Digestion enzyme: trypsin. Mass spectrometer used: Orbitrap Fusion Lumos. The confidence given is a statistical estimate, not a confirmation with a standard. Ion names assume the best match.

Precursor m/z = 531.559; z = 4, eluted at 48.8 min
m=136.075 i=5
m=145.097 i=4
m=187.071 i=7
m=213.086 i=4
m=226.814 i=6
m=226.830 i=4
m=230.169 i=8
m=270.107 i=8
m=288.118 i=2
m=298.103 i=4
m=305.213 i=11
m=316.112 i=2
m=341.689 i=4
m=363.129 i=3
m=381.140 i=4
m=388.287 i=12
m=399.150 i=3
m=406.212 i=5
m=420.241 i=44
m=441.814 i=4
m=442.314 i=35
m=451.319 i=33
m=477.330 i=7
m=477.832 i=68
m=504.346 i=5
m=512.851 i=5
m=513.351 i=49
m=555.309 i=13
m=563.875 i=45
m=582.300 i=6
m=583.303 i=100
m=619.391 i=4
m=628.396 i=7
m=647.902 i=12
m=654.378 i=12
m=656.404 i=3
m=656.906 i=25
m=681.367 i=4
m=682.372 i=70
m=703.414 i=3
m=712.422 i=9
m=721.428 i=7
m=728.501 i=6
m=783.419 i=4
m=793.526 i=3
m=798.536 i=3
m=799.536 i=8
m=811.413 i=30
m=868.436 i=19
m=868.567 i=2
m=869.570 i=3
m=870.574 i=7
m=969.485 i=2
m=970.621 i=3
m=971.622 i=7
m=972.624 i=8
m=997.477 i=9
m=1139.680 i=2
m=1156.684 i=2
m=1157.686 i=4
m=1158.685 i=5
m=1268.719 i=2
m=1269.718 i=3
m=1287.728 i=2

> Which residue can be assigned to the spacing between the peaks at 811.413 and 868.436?
The residue mass of glycine (G) is 57.021, which matches the gap of 57.023.

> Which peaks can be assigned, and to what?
{"136.075": "Imm-Y", "187.071": "internal EG", "270.107": "internal GET-H2O", "288.118": "internal GET", "298.103": "internal EGE-H2O", "305.213": "intact tag", "316.112": "internal EGE", "420.241": "b1", "442.314": "y2^2", "451.319": "y1", "477.832": "y3^2", "504.346": "internal AK[TMTpro]", "513.351": "y4^2", "555.309": "a2", "563.875": "y5^2", "583.303": "b2", "619.391": "y6-H2O^2", "628.396": "y6^2", "647.902": "y7-H2O^2", "654.378": "a3", "656.906": "y7^2", "682.372": "b3", "712.422": "y8-H2O^2", "721.428": "y8^2", "783.419": "a4", "811.413": "b4", "868.436": "b5", "969.485": "a6", "997.477": "b6"}

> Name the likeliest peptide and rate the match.
[TMTpro]-DYVEGETAAK[TMTpro]K[TMTpro] (almost certain, 99%)